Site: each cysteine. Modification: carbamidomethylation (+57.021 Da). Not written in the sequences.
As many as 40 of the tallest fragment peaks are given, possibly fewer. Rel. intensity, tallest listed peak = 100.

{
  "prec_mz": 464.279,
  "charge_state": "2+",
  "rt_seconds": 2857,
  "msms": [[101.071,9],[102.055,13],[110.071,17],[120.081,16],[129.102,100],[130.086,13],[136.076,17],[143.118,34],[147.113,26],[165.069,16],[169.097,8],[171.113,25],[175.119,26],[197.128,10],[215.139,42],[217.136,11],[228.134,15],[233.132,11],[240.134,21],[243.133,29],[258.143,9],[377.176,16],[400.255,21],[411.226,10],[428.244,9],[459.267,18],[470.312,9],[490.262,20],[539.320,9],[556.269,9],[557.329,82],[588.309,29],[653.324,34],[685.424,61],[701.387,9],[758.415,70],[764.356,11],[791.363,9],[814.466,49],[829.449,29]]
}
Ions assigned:
- y(1), 147.113
- y(5), 557.329
- y(6), 685.424
- y(7), 814.466
- b(2), 243.133
- b(5), 539.320
- y(1)-H2O, 129.102
- y(1)-NH3, 130.086
- y(2)-H2O, 258.143
- a(2), 215.139
- internal PALE, 411.226
- Imm-E, 102.055
Likeliest peptide: IEKPALEK
Reliability: near certain
Chemical formula: C42H74N10O13
Share of listed intensity explained: 46%
Bonds covered: 5 of 7
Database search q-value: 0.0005
Neutral mass: 926.543 Da
Order not shown by the fragments: P4-A5, L6-E7

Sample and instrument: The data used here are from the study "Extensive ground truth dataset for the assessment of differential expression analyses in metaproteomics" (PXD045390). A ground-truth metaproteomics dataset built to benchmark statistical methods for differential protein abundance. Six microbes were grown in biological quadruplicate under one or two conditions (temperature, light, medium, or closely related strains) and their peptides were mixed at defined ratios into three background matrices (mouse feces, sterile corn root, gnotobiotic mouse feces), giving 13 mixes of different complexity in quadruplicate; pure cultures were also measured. Proteolysis was carried out with trypsin. The instrument was Orbitrap Exploris 480, and the fragmentation method was HCD.